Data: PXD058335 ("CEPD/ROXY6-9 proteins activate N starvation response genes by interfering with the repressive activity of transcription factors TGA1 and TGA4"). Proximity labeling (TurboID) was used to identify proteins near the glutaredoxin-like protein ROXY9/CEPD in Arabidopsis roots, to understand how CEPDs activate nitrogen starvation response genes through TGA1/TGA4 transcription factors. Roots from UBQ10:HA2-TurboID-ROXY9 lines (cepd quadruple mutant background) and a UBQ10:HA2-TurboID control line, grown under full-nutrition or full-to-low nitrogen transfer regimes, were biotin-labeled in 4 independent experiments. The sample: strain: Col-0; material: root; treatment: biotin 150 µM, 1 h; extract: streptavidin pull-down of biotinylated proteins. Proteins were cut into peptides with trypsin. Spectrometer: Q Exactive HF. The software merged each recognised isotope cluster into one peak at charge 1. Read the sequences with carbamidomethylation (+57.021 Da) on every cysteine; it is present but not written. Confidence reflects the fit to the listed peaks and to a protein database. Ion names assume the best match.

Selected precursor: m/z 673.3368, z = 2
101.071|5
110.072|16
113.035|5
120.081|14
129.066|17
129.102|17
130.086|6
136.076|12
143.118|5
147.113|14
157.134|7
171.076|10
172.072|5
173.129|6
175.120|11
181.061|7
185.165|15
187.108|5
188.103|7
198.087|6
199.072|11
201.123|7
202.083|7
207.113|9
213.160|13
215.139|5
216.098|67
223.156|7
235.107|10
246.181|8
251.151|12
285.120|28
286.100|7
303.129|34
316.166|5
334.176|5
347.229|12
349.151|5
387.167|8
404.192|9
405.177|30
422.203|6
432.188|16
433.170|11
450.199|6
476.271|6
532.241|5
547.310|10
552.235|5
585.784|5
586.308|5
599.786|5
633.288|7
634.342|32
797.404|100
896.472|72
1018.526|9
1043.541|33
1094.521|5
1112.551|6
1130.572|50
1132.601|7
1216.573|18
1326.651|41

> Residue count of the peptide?
Residue count: 12.

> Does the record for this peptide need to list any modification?
No modifications to list.

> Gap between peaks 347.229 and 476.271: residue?
Gap of 129.042 observed, consistent with residue mass 129.043 for glutamate (E).

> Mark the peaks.
120.081 = imm F, 129.102 = y1-H2O, 130.086 = y1-NH3, 136.076 = imm Y, 147.113 = y1, 173.129 = internal TV-CO, 188.103 = a2, 198.087 = b2-H2O, 199.072 = b2-NH3, 201.123 = internal TV, 202.083 = internal NS, 207.113 = internal SF-CO, 216.098 = b2, 235.107 = internal SF, 246.181 = y2, 285.120 = b3-H2O, 286.100 = b3-NH3, 303.129 = b3, 316.166 = internal SFV-H2O, 334.176 = internal SFV, 347.229 = y3, 349.151 = internal NSF, 422.203 = a4, 432.188 = b4-H2O, 433.170 = b4-NH3, 450.199 = b4, 476.271 = y4, 532.241 = b5-NH3, 547.310 = y5, 634.342 = y6, 797.404 = y7, 896.472 = y8, 1043.541 = y9, 1130.572 = y10

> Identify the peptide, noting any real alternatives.
* TNSFVYSAETVK [very high, 99%]

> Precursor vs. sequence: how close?
Referenced to the computed m/z of 673.3353, the error is +2.2 ppm.

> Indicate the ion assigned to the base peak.
The ion y7 gives the peak at m/z 797.404; it corresponds to the last 7 residues (YSAETVK), charge 1+.

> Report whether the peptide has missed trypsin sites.
The peptide contains none.